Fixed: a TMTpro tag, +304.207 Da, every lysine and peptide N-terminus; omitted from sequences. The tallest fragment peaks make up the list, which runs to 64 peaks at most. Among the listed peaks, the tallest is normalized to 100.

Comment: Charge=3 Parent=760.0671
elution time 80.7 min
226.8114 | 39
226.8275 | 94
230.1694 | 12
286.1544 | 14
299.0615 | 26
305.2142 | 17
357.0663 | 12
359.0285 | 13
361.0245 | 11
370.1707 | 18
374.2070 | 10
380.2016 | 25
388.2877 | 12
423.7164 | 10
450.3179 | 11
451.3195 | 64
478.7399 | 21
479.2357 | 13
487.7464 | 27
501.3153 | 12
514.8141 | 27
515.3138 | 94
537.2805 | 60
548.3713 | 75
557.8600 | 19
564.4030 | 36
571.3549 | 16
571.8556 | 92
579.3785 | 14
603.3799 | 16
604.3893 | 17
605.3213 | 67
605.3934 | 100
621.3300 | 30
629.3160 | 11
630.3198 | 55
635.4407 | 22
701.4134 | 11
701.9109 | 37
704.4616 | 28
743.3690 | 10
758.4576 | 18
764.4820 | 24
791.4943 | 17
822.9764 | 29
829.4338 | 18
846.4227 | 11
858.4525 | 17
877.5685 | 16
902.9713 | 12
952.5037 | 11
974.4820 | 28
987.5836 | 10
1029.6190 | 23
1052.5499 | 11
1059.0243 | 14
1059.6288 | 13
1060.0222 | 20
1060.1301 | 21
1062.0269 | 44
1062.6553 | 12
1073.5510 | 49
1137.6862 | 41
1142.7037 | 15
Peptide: EEPLEILREEDFVAER (confidence 90%)
Modified residues: only the fixed ones
Theoretical neutral mass: 2277.1813 Da
Precursor mass error: -0.8 ppm
Explained intensity: 7%
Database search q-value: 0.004
Neutral mass: 2277.179 Da
Order not shown by the fragments: E1-E2, P3-D11, A14-E15
Fragment annotation: 286.1544 -> y2-H2O | 305.2142 -> cleaved tag | 621.3300 -> y5 | 829.4338 -> b11^2 | 858.4525 -> y14^2 | 902.9713 -> b12^2 | 952.5037 -> b13^2 | 1052.5499 -> b15^2
Probably mixed in: KYEIPYIEAIK [z=3] - 451.3195 -> y1 | 564.4030 -> y2 | 635.4407 -> y3 | 764.4820 -> y4 | 877.5685 -> y5 | 1029.6190 -> b3 | 1137.6862 -> y7 | 1142.7037 -> b4

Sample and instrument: The peptides come from proteins digested with trypsin. Note that the instrument was Orbitrap Fusion Lumos.